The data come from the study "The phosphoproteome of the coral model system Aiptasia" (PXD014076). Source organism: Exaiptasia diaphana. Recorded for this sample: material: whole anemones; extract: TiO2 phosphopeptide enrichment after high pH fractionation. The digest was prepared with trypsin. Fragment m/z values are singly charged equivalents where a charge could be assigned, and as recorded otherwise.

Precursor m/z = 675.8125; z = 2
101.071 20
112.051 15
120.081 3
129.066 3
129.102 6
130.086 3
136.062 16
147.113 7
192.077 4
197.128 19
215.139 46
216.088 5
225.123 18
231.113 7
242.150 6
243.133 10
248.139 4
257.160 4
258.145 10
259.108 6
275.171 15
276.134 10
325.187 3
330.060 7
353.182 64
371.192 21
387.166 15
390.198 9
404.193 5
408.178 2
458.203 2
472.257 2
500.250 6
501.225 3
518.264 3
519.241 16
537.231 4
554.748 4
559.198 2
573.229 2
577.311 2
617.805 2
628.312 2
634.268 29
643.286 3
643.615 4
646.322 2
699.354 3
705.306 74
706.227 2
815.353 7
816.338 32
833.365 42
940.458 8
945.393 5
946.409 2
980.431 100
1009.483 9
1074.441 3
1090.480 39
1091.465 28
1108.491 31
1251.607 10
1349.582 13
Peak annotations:
101.071: imm. Q
120.081: imm. F
129.102: y1-H2O
130.086: y1-NH3
147.113: y1
215.139: a2
225.123: b2-H2O
242.150: internal IQ
243.133: b2
248.139: internal QF-CO
257.160: y2-H2O
258.145: y2-NH3
275.171: y2
276.134: internal QF
353.182: b3-H2O
371.192: b3
390.198: y3
404.193: internal QFQ
408.178: y7-H2O^2+
500.250: b4-H2O
518.264: b4
519.241: y4
554.748: y9^2+
628.312: b5-H2O
634.268: y5
646.322: b5
705.306: y6
815.353: b7-NH3
816.338: y7-NH3
833.365: y7
980.431: y8
1090.480: y9-H2O
1091.465: y9-NH3
1108.491: y9
Call: EIQFQADEDQK (secure, 99%)
Precursor mass error: +0.4 ppm; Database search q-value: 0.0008